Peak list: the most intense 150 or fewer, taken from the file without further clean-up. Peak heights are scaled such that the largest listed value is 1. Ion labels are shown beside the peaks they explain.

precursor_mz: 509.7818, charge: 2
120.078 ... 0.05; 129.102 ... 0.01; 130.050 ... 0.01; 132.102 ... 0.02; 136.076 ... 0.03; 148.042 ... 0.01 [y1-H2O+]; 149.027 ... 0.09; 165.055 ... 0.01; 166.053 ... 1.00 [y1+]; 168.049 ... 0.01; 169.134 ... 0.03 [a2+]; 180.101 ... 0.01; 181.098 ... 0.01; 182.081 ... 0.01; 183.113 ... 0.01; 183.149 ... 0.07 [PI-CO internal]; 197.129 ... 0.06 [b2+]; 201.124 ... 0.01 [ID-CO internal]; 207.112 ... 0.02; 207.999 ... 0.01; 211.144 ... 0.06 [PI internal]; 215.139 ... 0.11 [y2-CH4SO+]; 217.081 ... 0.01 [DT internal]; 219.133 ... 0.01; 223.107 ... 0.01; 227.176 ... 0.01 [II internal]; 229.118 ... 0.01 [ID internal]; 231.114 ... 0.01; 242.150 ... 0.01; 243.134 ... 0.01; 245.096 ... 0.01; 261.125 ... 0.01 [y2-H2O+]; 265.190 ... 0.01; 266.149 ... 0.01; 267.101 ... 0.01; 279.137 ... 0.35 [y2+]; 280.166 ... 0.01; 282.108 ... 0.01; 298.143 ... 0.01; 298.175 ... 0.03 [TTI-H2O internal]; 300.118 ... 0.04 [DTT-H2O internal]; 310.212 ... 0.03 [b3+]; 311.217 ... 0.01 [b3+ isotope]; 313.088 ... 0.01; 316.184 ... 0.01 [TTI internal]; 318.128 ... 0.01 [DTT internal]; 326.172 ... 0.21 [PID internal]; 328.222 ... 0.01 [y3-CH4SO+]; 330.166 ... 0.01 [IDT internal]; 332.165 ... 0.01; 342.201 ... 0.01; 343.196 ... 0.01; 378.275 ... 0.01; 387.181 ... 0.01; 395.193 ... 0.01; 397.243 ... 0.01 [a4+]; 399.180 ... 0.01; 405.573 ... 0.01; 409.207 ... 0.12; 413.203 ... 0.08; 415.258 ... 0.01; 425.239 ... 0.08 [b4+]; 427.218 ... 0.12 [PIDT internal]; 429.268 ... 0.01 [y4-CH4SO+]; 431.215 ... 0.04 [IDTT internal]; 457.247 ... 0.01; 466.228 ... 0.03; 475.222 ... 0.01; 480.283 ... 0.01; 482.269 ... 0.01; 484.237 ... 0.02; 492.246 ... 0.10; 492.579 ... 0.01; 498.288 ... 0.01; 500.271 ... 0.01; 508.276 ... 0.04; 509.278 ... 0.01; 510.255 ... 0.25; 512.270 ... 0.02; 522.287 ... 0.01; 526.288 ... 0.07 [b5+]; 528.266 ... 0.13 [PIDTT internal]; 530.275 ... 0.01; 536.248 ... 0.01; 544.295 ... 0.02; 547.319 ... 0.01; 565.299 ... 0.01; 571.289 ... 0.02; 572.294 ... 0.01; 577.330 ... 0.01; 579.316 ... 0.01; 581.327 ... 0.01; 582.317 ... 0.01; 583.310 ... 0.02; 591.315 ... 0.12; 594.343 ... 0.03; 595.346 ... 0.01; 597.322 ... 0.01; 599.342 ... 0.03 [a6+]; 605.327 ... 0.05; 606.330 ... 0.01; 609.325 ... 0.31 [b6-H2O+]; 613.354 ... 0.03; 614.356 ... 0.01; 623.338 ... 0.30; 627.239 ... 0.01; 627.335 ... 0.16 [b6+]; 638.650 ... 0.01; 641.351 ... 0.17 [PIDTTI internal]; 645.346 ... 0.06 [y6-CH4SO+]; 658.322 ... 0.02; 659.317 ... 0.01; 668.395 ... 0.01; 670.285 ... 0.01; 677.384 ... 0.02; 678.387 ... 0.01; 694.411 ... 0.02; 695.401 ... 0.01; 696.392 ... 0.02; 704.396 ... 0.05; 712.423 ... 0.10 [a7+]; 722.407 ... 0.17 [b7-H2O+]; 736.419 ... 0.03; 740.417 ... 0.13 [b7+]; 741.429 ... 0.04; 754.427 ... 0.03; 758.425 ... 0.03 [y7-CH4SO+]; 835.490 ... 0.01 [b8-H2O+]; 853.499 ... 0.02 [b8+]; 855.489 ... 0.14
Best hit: VPIDTTIIM[+15.9949]
Chance of being right: 0.99
Modifications: oxidation on M9
Elemental formula: C45H79N9O15S
Calculated monoisotopic mass: 1017.5416 Da
Backbone bonds with an ion: 7 of 8
Protein match: Disintegrin and metalloproteinase domain-containing protein 19 (ADAM19, Q9H013)
Measured neutral mass: 1017.549 Da

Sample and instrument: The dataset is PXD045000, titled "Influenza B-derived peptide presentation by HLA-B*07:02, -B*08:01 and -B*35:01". The specimen is from Homo sapiens. Sample details: strain: C1R.B*35:01; material: B-lymphoblastoid cells; genotype: transfected with HLA-B*35:01; treatment: uninfected; extract: HLA class I peptides immunopurified with W6/32 antibody; fraction: pool 5. Take into account that no protease digestion was applied to these peptides. Instrument = Q Exactive.